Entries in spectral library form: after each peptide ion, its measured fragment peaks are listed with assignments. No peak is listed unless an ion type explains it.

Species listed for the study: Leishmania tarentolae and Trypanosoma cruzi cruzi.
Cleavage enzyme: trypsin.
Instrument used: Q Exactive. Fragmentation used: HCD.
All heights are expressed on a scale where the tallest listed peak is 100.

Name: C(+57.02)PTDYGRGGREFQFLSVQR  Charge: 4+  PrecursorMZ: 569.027
add_peak(158.092, 8) y1-NH3
add_peak(175.119, 71) y1
add_peak(230.096, 16) a2
add_peak(258.090, 12) b2
add_peak(286.151, 14) y2-NH3
add_peak(303.178, 18) y2
add_peak(359.140, 5) b3
add_peak(375.223, 6) y6^2
add_peak(402.246, 18) y3
add_peak(456.154, 10) b4-H2O
add_peak(474.166, 11) b4
add_peak(489.278, 100) y4
add_peak(602.364, 23) y5
add_peak(705.032, 11) y18^3
add_peak(749.427, 19) y6
Assignment confidence: almost certain

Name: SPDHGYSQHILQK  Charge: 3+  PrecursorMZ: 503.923
add_peak(110.072, 100) immonium H
add_peak(129.103, 61) y1-H2O
add_peak(130.086, 30) y1-NH3
add_peak(136.076, 6) immonium Y
add_peak(147.113, 32) y1
add_peak(157.097, 29) a2
add_peak(185.092, 13) b2
add_peak(195.088, 4) int. HG
add_peak(213.087, 12) int. PD
add_peak(214.156, 3) int. LQ-CO
add_peak(223.155, 5) int. HI-CO
add_peak(225.099, 4) int. DH-CO
add_peak(242.150, 10) int. LQ
add_peak(251.150, 5) int. HI
add_peak(253.093, 15) int. DH
add_peak(257.160, 10) y2-H2O
add_peak(258.145, 16) y2-NH3
add_peak(275.172, 12) y2
add_peak(282.108, 11) b3-H2O
add_peak(300.118, 7) b3
add_peak(310.114, 3) int. DHG
add_peak(319.703, 8) y5^2
add_peak(350.145, 3) int. PDH
add_peak(388.256, 21) y3
add_peak(404.219, 3) y10^3
add_peak(409.184, 5) a4
add_peak(437.176, 5) b4
add_peak(474.909, 9) y12^3
add_peak(501.340, 21) y4
add_peak(537.290, 5) y9^2
add_peak(561.752, 8) b10^2
add_peak(605.821, 6) y10^2
add_peak(606.322, 6) y10^2 13C
add_peak(638.399, 13) y5
add_peak(657.261, 6) b6
add_peak(663.335, 4) y11^2
add_peak(682.321, 3) b12^2
add_peak(726.286, 3) b7-H2O
add_peak(853.487, 4) y7
add_peak(854.345, 8) b8-H2O
add_peak(872.354, 20) b8
add_peak(1009.416, 5) b9
add_peak(1073.566, 5) y9
Assignment confidence: highly likely

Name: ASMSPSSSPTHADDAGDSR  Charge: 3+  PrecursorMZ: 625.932
add_peak(131.082, 14) a2
add_peak(157.097, 13) int. SP-CO
add_peak(159.077, 21) b2
add_peak(167.082, 3) int. SP-H2O
add_peak(175.119, 4) y1
add_peak(185.092, 16) int. SP
add_peak(191.085, 17) int. SM-CO
add_peak(201.069, 4) int. SM-H2O
add_peak(219.080, 23) int. SM
add_peak(245.125, 3) y2-NH3
add_peak(262.151, 100) y2
add_peak(272.105, 32) b3-H2O
add_peak(288.100, 5) int. SMS-H2O
add_peak(290.117, 8) b3
add_peak(306.112, 7) int. SMS
add_peak(349.153, 3) a4
add_peak(359.143, 8) b4-H2O
add_peak(377.148, 12) b4
add_peak(434.201, 4) y4
add_peak(472.197, 3) y9^2
add_peak(505.237, 24) y5
add_peak(571.248, 10) b12^2
add_peak(614.763, 6) y12^2
add_peak(620.261, 11) y6
add_peak(658.281, 7) y13^2
add_peak(701.796, 13) y14^2
add_peak(735.292, 11) b8
add_peak(750.323, 38) y15^2
add_peak(793.839, 13) y16^2
add_peak(806.328, 21) y8
add_peak(859.363, 2) y17^2
add_peak(943.385, 11) y9
add_peak(1044.431, 3) y10
add_peak(1141.484, 24) b12
add_peak(1228.520, 4) y12
add_peak(1315.550, 3) y13
add_peak(1402.580, 2) y14
Assignment confidence: almost certain

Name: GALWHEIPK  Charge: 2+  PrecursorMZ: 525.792
add_peak(84.045, 5) immonium E-H2O
add_peak(84.081, 26) immonium K-NH3
add_peak(86.097, 100) immonium L/I
add_peak(101.071, 22) a2
add_peak(101.108, 4) immonium K
add_peak(102.055, 3) immonium E
add_peak(110.071, 14) immonium H
add_peak(129.066, 11) b2
add_peak(129.102, 38) y1-H2O
add_peak(130.086, 5) y1-NH3
add_peak(147.113, 18) y1
add_peak(159.092, 38) immonium W
add_peak(226.155, 16) y2-H2O
add_peak(227.139, 2) y2-NH3
add_peak(242.150, 10) b3
add_peak(244.165, 66) y2
add_peak(267.108, 11) int. HE
add_peak(272.175, 5) int. LW-CO
add_peak(300.171, 3) int. LW
add_peak(324.146, 7) int. WH
add_peak(357.250, 7) y3
add_peak(362.181, 9) int. HEI-H2O
add_peak(380.192, 17) int. HEI
add_peak(400.232, 2) a4
add_peak(405.218, 2) y6^2
add_peak(428.229, 3) b4
add_peak(437.228, 2) int. LWH
add_peak(453.188, 13) int. WHE
add_peak(486.296, 9) y4
add_peak(537.291, 3) a5
add_peak(565.287, 5) b5
add_peak(566.273, 15) int. LWHE
add_peak(623.350, 18) y5
add_peak(666.335, 3) a6
add_peak(694.329, 18) b6
add_peak(779.419, 3) a7
add_peak(807.415, 12) b7
add_peak(809.430, 13) y6
add_peak(922.512, 2) y7
Assignment confidence: almost certain